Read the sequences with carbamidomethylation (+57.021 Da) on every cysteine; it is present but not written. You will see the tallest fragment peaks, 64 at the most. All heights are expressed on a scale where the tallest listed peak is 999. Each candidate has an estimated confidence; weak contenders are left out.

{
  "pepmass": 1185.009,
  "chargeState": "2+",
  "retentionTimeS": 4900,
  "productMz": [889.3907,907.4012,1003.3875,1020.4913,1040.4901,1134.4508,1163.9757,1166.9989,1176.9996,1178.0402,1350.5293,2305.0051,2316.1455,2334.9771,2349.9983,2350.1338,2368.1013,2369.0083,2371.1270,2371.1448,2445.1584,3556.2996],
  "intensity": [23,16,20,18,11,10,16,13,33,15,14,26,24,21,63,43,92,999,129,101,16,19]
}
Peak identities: b(8)-18 889.3907; b(8) 907.4012; y(9) 1003.3875; b(9) 1020.4913; y(10) 1134.4508; prec 2369.0083
Shortlist:
1. TSYNLNDVLSQMGM[Oxidation]TDM[Oxidation]FGGR - 0.50

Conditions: Protease used: trypsin. The spectra were recorded on timsTOF Pro.